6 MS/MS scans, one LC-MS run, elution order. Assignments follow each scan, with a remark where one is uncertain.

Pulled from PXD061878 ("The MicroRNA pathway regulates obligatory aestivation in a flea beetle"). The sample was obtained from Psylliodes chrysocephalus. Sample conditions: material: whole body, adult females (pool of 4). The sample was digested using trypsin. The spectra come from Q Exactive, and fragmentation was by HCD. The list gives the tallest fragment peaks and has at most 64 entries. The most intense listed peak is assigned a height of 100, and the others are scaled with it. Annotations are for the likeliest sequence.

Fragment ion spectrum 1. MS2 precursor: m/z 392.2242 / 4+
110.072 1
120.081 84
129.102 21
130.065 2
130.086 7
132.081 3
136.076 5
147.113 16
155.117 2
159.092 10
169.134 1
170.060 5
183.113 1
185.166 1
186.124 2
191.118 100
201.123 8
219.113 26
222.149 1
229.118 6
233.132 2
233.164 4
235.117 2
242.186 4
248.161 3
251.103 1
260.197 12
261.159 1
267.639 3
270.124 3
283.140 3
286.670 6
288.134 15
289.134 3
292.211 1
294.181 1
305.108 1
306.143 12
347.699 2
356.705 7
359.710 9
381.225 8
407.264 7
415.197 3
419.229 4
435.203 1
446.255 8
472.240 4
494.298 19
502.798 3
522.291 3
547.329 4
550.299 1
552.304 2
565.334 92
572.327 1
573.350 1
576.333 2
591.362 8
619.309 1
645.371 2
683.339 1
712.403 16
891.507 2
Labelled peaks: {"y1": 147.113, "y3": 381.225, "y3²⁺": 191.118, "y5": 591.362, "y8": 891.507, "y8²⁺": 446.255, "y9²⁺": 502.798, "y10²⁺": 576.333, "b2": 229.118, "b3": 415.197, "y1-H2O": 129.102, "y1-NH3": 130.086, "a2": 201.123, "int(GK)": 186.124, "int(FL-CO)": 233.164, "int(PH)": 235.117, "int(FL)": 261.159, "immonium H": 110.072, "immonium F": 120.081, "immonium W": 159.092}
Likeliest peptide: VEWFLN(deam)GKPLPHK - 0.35
Observed mass: 1564.868 Da

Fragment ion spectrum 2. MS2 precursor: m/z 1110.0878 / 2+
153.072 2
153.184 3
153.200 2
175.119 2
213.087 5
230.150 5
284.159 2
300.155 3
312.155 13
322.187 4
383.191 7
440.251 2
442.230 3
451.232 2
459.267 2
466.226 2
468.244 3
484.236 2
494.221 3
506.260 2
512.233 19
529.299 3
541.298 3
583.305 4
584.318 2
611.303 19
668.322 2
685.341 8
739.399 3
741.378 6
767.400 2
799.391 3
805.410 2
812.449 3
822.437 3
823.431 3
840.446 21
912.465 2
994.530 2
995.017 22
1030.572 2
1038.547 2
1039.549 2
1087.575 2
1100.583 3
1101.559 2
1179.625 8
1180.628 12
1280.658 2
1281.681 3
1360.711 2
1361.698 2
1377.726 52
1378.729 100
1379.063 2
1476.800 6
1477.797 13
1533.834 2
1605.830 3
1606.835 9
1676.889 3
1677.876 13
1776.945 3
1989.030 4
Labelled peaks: {"y1": 175.119, "y2": 322.187, "y3": 451.232, "y5": 685.341, "y6": 799.391, "y7": 912.465, "y10": 1179.625, "y12": 1377.726, "y13": 1476.800, "y14": 1605.830, "y15": 1676.889, "b2": 230.150, "b4": 442.230, "b5": 541.298, "b7": 741.378, "b8": 840.446, "b10": 1038.547, "y12-NH3": 1360.711, "b8-H2O": 822.437, "a8": 812.449, "int(VAE)": 300.155, "int(PDV)": 312.155, "int(PDVA)": 383.191, "int(KPDV)": 440.251, "int(PDVAE)": 512.233, "int(PDVAEV)": 611.303, "b10 13C": 1039.549, "y10 13C": 1180.628, "y12 13C": 1378.729, "y13 13C": 1477.797, "y14 13C": 1606.835}
Likeliest peptide: TKPDVAEVPTPGILNPHEFR with an M+2 precursor - 0.95
Mods: none | Observed mass: 2218.161 Da (M+2 peak)

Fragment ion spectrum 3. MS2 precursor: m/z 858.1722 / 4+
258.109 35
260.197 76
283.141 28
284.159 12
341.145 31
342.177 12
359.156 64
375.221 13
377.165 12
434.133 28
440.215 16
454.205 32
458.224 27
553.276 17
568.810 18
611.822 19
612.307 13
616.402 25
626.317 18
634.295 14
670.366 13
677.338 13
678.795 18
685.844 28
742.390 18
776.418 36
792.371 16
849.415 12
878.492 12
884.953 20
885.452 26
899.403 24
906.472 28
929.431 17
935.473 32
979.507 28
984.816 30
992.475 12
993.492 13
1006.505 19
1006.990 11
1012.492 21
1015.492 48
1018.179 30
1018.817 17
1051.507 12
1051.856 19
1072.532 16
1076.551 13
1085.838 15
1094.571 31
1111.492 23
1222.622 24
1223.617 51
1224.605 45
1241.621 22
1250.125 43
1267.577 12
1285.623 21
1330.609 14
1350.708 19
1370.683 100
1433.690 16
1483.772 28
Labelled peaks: {"y2": 260.197, "y3": 375.221, "y5": 616.402, "y7": 878.492, "y9": 1094.571, "y10": 1223.617, "y10²⁺": 612.307, "y11": 1370.683, "y11²⁺": 685.844, "y12": 1483.772, "y12²⁺": 742.390, "y15²⁺": 884.953, "y16²⁺": 935.473, "y17²⁺": 1015.492, "y17³⁺": 677.338, "y22²⁺": 1250.125, "y27³⁺": 984.816, "y29³⁺": 1051.507, "b4": 377.165, "b10": 929.431, "b14": 1285.623, "y9-H2O": 1076.551, "y17-H2O²⁺": 1006.505, "y17-NH3²⁺": 1006.990, "y22-NH3²⁺": 1241.621, "b3-H2O": 258.109, "b4-H2O": 359.156, "b5-H2O": 458.224, "b14-H2O": 1267.577, "b14-H2O²⁺": 634.295, "int(C(cam)TGD)": 434.133, "y15²⁺ 13C": 885.452}
Likeliest peptide: SSTTVSGTHAPTGTIC(cam)TGDLIFEDTFDKLDLK with an M+2 precursor - 0.99
Mods: carbamidomethylation on C16 | Observed mass: 3428.660 Da (M+2 peak)

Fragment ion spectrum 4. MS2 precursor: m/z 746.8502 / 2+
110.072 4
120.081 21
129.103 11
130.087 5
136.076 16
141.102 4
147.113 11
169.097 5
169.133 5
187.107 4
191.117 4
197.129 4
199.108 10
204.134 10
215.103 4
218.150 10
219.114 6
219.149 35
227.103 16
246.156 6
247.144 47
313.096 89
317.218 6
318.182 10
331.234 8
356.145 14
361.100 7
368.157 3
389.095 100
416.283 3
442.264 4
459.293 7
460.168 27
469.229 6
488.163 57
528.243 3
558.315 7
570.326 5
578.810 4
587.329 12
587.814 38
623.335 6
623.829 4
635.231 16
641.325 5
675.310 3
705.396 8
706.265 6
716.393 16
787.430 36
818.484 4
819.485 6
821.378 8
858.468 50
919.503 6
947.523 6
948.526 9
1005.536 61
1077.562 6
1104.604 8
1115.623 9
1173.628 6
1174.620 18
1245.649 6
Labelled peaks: {"y1": 147.113, "y2": 218.150, "y3": 331.234, "y4": 459.293, "y6": 716.393, "y7": 787.430, "y8": 858.468, "y9": 1005.536, "y10": 1104.604, "b4": 389.095, "b5": 488.163, "b6": 635.231, "b7": 706.265, "y1-H2O": 129.103, "y1-NH3": 130.087, "y4-NH3": 442.264, "y5-NH3": 570.326, "a4": 361.100, "a5": 460.168, "int(FA-CO)": 191.117, "int(FA)": 219.114, "int(VF-CO)": 219.149, "int(VF)": 247.144, "int(VFA)": 318.182, "immonium F": 120.081}
Likeliest peptide: C(pyrocam)GGMVFAAEQQLAK - 0.65
Observed mass: 1491.686 Da

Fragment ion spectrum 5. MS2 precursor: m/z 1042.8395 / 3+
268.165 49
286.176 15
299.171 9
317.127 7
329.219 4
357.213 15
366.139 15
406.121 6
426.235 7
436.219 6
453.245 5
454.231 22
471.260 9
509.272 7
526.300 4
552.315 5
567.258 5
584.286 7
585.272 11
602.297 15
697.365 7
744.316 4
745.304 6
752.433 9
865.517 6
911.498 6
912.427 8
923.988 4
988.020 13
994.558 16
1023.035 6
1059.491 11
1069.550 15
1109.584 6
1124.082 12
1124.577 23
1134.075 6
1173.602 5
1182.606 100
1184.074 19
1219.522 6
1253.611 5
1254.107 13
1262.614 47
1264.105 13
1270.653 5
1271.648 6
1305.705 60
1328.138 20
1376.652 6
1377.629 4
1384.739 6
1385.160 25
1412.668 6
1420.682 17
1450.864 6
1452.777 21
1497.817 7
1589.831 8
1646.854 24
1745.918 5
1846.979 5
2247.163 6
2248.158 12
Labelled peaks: {"y4": 552.315, "y6": 752.433, "y7": 865.517, "y8": 994.558, "y9": 1109.584, "y11": 1305.705, "y12": 1452.777, "y13": 1589.831, "y14": 1646.854, "y15": 1745.918, "y16": 1846.979, "y16²⁺": 923.988, "y18²⁺": 988.020, "y19²⁺": 1069.550, "y20²⁺": 1134.075, "y21²⁺": 1182.606, "y22²⁺": 1262.614, "y23²⁺": 1328.138, "y24²⁺": 1385.160, "y25²⁺": 1420.682, "b3": 286.176, "b4": 357.213, "b5": 471.260, "b6": 602.297, "y21-H2O²⁺": 1173.602, "y22-H2O²⁺": 1253.611, "y22-NH3²⁺": 1254.107, "y24-NH3²⁺": 1376.652, "b3-H2O": 268.165, "b5-H2O": 453.245, "b5-NH3": 454.231, "b6-H2O": 584.286, "b6-NH3": 585.272, "b7-H2O": 744.316, "b7-NH3": 745.304, "a4": 329.219, "int(IAN)": 299.171, "int(ANM)": 317.127, "int(NMC(cam))": 406.121}
Likeliest peptide: ATIANMC(cam)PEYGATVGHFPVDEISLTYLR with an M+1 precursor - 0.99
Mods: carbamidomethylation on C7 | Observed mass: 3125.497 Da (M+1 peak)

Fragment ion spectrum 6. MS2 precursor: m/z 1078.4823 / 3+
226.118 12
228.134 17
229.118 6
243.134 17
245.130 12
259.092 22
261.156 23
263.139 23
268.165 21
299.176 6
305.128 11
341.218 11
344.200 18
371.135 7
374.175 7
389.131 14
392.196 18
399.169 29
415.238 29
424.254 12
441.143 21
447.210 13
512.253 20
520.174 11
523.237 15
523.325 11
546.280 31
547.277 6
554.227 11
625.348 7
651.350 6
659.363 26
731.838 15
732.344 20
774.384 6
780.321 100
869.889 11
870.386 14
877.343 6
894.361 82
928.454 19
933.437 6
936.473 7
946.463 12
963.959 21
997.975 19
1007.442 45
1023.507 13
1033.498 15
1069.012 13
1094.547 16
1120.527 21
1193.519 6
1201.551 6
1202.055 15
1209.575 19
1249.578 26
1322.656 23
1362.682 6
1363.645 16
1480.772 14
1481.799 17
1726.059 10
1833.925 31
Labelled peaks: {"y2": 261.156, "y3": 392.196, "y4": 523.237, "y6": 780.321, "y7": 894.361, "y8": 1007.442, "y9": 1120.527, "y10": 1249.578, "y11": 1362.682, "b3": 344.200, "b4": 415.238, "b5": 546.280, "b6": 659.363, "b7": 774.384, "b9": 946.463, "b11": 1193.519, "y7-NH3": 877.343, "b9-H2O": 928.454, "int(LN)": 228.134, "int(ID)": 229.118, "int(LE)": 243.134, "int(MI)": 245.130, "int(EE)": 259.092, "int(LLN)": 341.218, "int(EML)": 374.175, "int(PC(cam)M)": 389.131, "int(MAMI)": 447.210, "int(PC(cam)MM)": 520.174}
Likeliest peptide: IVMAMIDTAC(cam)SSTVEEMLELLNPC(cam)MMNK with an M+2 precursor - 0.90
Mods: carbamidomethylation on C10 and carbamidomethylation on C24 | Observed mass: 3232.425 Da (M+2 peak)